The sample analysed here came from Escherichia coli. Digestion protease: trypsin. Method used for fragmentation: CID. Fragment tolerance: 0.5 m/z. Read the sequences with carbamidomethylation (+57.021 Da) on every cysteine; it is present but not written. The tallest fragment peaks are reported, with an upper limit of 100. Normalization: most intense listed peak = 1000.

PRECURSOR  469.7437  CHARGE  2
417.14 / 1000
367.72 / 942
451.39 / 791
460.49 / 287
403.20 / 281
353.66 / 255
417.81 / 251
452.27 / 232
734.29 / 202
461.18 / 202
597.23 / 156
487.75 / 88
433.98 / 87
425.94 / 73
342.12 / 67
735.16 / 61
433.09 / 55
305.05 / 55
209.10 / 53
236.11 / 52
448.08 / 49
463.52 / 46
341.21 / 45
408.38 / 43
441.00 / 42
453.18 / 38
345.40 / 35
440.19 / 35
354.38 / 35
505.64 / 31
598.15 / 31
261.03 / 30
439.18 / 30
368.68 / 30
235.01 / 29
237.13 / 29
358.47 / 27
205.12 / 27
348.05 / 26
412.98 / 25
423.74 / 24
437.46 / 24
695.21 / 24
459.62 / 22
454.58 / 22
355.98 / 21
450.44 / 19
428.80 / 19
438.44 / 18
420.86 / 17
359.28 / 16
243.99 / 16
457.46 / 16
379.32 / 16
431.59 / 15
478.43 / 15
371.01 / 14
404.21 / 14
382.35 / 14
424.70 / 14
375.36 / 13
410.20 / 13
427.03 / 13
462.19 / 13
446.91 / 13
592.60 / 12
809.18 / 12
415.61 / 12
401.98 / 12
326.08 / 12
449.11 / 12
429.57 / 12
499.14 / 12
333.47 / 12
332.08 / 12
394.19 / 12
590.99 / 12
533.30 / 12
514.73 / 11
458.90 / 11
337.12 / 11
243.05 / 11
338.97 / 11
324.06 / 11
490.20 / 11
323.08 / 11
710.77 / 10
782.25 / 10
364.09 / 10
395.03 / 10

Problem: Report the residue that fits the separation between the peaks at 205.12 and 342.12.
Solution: Gap: 137.00 | Match: histidine (H) | Residue mass: 137.06

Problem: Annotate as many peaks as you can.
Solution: 205.12 y2; 341.21 b3; 342.12 y3; 367.72 b6++; 417.14 b7++; 460.49 prec-H2O++; 597.23 b5; 695.21 y6; 734.29 b6; 735.16 b6 M+1

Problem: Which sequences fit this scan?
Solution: RSPQQHVS
Confidence in the match: 99%

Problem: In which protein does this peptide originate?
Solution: Phosphatidylglycerol--prolipoprotein diacylglyceryl transferase (lgt, P60956), residues 284 to 291.